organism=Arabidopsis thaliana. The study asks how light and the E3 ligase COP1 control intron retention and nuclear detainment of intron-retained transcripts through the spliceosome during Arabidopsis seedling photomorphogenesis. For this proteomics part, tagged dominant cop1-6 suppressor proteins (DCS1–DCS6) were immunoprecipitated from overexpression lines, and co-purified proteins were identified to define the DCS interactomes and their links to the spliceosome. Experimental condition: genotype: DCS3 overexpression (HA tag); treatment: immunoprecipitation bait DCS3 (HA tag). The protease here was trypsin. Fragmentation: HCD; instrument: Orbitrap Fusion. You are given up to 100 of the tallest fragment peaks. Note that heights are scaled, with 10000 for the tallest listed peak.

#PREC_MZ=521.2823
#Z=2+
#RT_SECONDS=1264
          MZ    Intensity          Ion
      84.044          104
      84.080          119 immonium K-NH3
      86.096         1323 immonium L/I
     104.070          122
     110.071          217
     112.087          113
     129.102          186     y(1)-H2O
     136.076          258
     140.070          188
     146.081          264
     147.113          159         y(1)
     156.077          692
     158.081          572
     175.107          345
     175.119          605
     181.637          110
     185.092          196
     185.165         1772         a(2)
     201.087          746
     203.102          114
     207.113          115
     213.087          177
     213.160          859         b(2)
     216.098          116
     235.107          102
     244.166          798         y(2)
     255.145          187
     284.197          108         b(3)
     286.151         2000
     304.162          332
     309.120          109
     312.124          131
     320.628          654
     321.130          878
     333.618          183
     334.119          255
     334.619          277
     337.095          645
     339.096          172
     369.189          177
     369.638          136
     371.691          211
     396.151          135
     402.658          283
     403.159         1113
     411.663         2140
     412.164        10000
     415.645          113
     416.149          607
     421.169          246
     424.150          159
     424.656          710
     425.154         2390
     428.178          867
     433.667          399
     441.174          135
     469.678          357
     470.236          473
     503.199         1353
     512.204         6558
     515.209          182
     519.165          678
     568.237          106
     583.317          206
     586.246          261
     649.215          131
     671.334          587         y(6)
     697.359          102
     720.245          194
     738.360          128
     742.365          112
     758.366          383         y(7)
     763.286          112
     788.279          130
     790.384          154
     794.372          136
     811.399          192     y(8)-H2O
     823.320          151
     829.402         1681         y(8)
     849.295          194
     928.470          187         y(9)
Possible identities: {"IVASPNTDPK": 0.99}
PTMs: none
Elemental formula: C45H76N12O16
Precursor mass error: -0.2 ppm
Cleavages seen: 6 of 9
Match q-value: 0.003
Measured neutral mass: 1040.550 Da
Order taken from the database: P5-D8